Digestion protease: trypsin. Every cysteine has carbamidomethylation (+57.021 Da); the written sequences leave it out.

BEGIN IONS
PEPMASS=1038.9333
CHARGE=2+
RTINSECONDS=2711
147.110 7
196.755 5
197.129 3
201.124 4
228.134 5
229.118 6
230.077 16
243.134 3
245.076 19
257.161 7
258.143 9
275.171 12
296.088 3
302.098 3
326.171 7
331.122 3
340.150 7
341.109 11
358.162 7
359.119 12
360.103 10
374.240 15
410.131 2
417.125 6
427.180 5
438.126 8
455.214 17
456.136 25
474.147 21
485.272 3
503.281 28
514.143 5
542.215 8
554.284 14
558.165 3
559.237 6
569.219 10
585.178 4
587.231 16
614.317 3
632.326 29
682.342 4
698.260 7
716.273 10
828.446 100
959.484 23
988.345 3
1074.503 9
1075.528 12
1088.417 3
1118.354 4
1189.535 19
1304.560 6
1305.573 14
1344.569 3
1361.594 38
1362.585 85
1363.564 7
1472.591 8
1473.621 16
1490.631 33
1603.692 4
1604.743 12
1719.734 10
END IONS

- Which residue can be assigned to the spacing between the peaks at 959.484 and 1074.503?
  They sit 115.019 apart, and that matches aspartate (D) (residue mass 115.027).

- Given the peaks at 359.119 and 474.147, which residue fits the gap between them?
  The distance between the peaks is 115.028, which fits the residue mass of aspartate (D), 115.027.

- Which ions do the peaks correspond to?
  147.110 y1 | 197.129 internal-PV | 201.124 internal-DL-CO | 228.134 internal-VQ | 229.118 internal-DL | 230.077 b3 | 243.134 internal-LE | 245.076 internal-DE | 257.161 y2-H2O | 258.143 y2-NH3 | 275.171 y2 | 302.098 internal-GDE | 326.171 internal-PVE | 331.122 a4 | 340.150 internal-EDL-H2O | 341.109 b4-H2O | 358.162 internal-EDL | 359.119 b4 | 360.103 internal-DED | 374.240 y3 | 417.125 internal-GDED | 455.214 internal-PVEE | 456.136 b5-H2O | 474.147 b5 | 485.272 y4-H2O | 503.281 y4 | 554.284 internal-PVEEV | 559.237 a6 | 569.219 b6-H2O | 587.231 b6 | 614.317 y5-H2O | 632.326 y5 | 682.342 internal-PVEEVQ | 698.260 b7-H2O | 716.273 b7 | 828.446 y7 | 959.484 y8 | 1074.503 y9 | 1189.535 y10 | 1304.560 y11 | 1344.569 y12-NH3 | 1361.594 y12 | 1490.631 y13

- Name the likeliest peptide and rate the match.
  #1 GGDEDLEGDDDMPVEEVQK	firm

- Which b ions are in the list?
  b3, b4, b5, b6 and b7.

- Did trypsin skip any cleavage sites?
  It has none.